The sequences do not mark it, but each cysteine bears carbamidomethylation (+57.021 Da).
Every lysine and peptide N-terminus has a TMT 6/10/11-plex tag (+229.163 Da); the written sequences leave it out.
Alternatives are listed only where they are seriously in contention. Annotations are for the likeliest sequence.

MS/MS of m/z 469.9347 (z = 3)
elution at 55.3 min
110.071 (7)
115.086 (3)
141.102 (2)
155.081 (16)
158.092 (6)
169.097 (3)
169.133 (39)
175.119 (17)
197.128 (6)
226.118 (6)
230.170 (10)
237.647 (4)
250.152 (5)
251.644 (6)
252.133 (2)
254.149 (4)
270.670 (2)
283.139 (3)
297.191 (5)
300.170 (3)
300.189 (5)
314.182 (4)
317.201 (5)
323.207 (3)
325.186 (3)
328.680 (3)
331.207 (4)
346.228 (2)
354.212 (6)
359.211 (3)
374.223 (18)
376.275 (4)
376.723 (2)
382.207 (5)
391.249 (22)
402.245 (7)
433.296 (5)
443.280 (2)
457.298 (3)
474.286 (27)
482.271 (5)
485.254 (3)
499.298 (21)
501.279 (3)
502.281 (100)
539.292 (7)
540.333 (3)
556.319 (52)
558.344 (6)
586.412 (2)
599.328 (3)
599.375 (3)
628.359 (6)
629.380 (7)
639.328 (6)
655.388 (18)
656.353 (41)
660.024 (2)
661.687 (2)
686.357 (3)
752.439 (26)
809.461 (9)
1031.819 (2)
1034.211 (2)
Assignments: b3+ (502.281), y6+ (556.319), b5+ (656.353), internal PV-CO (169.133), a3+ (474.286), y8+ (752.439), y5+ (499.298), y7+ (655.388), b2+ (374.223), y1+ (175.119), internal PG (155.081), whole tag (230.170), y9+ (809.461), y6-NH3+ (539.292), y4+ (402.245), internal QP (226.118), internal PV (197.128), b5-NH3+ (639.328), a5+ (628.359), y1-NH3+ (158.092), y5++ (250.152), b1+ (317.201), y5-NH3+ (482.271), internal GPV (254.149), y3-NH3+ (314.182), y3+ (331.207), internal GQP (283.139), b3-NH3+ (485.254), internal VGPA (325.186), internal PA (169.097), b4+ (599.328), y8++ (376.723), a2+ (346.228), internal PA-CO (141.102), internal PGP (252.133)
Leading candidate: SGQPGPVGPAGVR
P(correct): 0.99
Other contenders: n/a
Formula: C58[13C]4H103N18[15N]O18
Matched intensity: 79%
Bond coverage: 11 of 12
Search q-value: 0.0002
Source protein: Collagen alpha-2(I) chain (Col1a2, Q01149)
Organism: Mus musculus
Order not fixed by the main ion series: G11-V12

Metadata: The sample originates from Mus musculus. The sample was digested using trypsin. MS2 spectra: HCD, acquired on Q Exactive.